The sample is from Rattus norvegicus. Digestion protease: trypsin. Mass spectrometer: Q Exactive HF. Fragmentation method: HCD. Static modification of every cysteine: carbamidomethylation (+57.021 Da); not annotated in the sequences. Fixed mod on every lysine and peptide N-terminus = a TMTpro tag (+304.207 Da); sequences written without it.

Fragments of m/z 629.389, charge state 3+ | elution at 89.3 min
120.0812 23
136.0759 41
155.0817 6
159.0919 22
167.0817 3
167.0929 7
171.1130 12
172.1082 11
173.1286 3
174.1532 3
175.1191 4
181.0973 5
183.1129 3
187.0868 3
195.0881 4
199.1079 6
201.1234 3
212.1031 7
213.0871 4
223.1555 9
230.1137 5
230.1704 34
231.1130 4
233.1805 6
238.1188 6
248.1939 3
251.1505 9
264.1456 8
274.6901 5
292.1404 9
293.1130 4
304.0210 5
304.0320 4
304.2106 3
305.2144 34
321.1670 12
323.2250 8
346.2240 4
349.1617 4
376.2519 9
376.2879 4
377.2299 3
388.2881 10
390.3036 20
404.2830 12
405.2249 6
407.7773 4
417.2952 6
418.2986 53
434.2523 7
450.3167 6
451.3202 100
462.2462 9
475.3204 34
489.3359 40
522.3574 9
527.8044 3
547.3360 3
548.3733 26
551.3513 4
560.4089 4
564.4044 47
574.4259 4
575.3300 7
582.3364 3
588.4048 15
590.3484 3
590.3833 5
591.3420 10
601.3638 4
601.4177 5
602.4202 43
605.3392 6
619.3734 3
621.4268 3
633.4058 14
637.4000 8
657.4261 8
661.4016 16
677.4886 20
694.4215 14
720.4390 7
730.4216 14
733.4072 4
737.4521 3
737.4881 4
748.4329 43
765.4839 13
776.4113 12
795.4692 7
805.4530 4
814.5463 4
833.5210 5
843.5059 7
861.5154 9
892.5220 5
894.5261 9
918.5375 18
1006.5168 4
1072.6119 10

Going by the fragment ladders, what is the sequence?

For precursor m/z 629.389 and charge 3+: neutral mass 1885.145 Da.

With water plus a proton (19.018) as the starting point, the y ladder from the C-terminus reads:
y1 451.3202: +432.3024 = K(+304.21)
y2 564.4044: +113.0842 = L/I
y3 677.4886: +113.0842 = L/I
y4 814.5463: +137.0577 = H
MH+ - last y ion: 1071.61 = residues not identified by this step

b series, reading in from the N-terminus, initial value a proton (1.007):
b1 418.2986: +417.2913 = L/I with the terminal +304.21
b2 475.3204: +57.0218 = G
b3 661.4016: +186.0812 = W
b4 748.4329: +87.0313 = S
b5 861.5154: +113.0825 = L/I
b6 918.5375: +57.0221 = G
b8 1072.6119: +154.0744 = perhaps G + P (order unknown)

Partial sequence: LGWSLG(154.0744 Da)HLLK. Any L could be I.

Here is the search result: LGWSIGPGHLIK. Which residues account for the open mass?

- PG: calculated 154.074, observed 154.0744
Total: 1885.143 Da calculated, 1885.145 Da from the precursor.

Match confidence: almost certain, 99%
Ions assigned:
451.3202	y1
418.2986	b1
564.4044	y2
748.4329	b4
305.2144	intact tag
475.3204	b2
159.0919	immonium W
390.3036	a1
677.4886	y3
918.5375	b6
661.4016	b3
633.4058	a3
730.4216	b4-18
1072.6119	b8
861.5154	b5
292.1404	int(PGH)
720.4390	a4
212.1031	int(GPG)
843.5059	b5-18
605.3392	b9^2+
405.2249	int(PGHL)
833.5210	a5
407.7773	y4^2+
349.1617	int(GPGH)
814.5463	y4
Likely co-fragmented peptide: IALYETPTGWK [z=3] - b2 489.3359, b3 602.4202, y2 637.4000, y3 694.4215, b4 765.4839, y4 795.4692, y5 892.5220, b5 894.5261